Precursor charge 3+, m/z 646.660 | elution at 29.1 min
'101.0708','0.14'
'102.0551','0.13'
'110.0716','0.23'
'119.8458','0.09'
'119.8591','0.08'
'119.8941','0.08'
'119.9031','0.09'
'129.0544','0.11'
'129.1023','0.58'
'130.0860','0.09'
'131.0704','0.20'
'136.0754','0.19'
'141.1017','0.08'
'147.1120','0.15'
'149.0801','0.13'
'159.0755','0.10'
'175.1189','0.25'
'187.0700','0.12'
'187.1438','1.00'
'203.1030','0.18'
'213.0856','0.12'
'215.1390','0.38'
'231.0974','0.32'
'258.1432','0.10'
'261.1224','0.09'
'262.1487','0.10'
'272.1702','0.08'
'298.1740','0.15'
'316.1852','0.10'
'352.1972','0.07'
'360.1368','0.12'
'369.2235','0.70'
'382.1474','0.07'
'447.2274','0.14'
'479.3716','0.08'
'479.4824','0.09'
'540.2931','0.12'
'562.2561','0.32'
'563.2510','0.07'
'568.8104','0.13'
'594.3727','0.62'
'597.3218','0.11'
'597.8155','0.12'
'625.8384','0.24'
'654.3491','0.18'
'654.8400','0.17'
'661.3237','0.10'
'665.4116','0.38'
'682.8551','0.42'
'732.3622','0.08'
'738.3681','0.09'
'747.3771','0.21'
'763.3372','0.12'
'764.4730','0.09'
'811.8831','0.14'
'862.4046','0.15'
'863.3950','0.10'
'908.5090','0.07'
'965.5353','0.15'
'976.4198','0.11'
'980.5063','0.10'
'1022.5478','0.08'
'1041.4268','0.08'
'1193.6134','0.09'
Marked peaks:
- y1 +R, 175.1189
- y2 +P, 272.1702
- y3 +P, 369.2235
- y5 +PK, 594.3727
- y6 +A, 665.4116
- y7 +V, 764.4730
- y10 +GGS, 965.5353
- y12²⁺ +GG, 540.2931
- y13²⁺ +G, 568.8104
- y14²⁺ +G, 597.3218
- y15²⁺ +G, 625.8384
- y16²⁺ +G, 654.3491
- y17²⁺ +G, 682.8551
- y18²⁺ +E, 747.3771
- y19²⁺ +E, 811.8831
- y20²⁺ +T, 862.4046
- b2 +TL, 215.1390
- b3 +T, 316.1852
- y3-NH3, 352.1972
- y18-H2O²⁺, 738.3681
- b3-H2O, 298.1740
- a2, 187.1438
- internal EG-CO, 159.0755
- internal EG, 187.0700
- internal TE-CO, 203.1030
- internal TE-H2O, 213.0856
- internal TE, 231.0974
- internal SVA, 258.1432
- internal TEE, 360.1368
- imm E, 102.0551
Putative IDs:
- TLTEEGGGGGGGGGSVAPKPPR	secure
Explained intensity: 61%; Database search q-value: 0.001; From protein: Zinc finger protein 384 (ZNF384, Q8TF68); Residues: 171-192; Organism: Homo sapiens; Stretches of unproven order: T1-L2, G13-S15, P18-K19

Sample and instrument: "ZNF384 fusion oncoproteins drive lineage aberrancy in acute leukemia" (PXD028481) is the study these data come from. The sample under study is from Homo sapiens. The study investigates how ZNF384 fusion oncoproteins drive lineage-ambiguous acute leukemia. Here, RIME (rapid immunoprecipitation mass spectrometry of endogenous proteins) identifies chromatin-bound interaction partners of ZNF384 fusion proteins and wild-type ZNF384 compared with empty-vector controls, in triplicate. The protein sample was treated with trypsin for digestion. The spectra come from Q Exactive, and fragmentation was by HCD.